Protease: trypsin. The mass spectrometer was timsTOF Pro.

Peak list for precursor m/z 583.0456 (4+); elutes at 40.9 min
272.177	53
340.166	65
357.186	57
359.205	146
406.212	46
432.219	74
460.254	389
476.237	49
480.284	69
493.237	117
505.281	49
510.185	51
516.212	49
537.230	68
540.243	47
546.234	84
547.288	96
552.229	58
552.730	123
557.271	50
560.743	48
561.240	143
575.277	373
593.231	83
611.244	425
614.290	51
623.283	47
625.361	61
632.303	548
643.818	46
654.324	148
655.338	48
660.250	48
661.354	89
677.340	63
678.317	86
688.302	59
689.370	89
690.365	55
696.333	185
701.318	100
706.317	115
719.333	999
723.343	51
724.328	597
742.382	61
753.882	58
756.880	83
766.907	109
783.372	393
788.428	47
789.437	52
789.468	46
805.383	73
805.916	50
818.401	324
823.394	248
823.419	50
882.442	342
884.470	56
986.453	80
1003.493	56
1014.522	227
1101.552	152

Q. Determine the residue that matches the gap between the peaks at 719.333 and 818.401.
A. gap=99.068; residue=valine (V); residue mass=99.068

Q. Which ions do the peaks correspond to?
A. {"y3": 359.205, "y4": 460.254, "y5": 575.277, "y6": 632.303, "y7": 719.333, "y8": 818.401, "y10": 1014.522, "y11": 1101.552, "y13^2": 753.882, "b6": 611.244, "b7": 724.328, "b8": 823.394, "b9": 986.453, "b14^2": 805.916, "y5-H2O": 557.271, "y6-H2O": 614.290, "y7-H2O": 701.318, "b6-H2O": 593.231, "b7-H2O": 706.317, "b8-H2O": 805.383, "a7": 696.333, "YK[GG] internal": 406.212, "YK[GG]S internal": 493.237, "VYK[GG] internal": 505.281}

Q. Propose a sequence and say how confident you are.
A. TDHGAEIVYK[GG]SPVVSGDTSPR
Estimated probability: 0.90
Competing matches: none close

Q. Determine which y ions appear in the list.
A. y3, y4, y5, y6, y7, y8, y10, y11 and y13.

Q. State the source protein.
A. Microtubule-associated protein tau (MAPT, P10636), residues 703 to 723.

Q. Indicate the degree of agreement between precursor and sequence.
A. From the calculated m/z, 583.0409, an error of +8.0 ppm follows.

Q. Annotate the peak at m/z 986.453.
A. The annotation at m/z 986.453 is b9, which stands for the first 9 residues (TDHGAEIVY), charge 1+.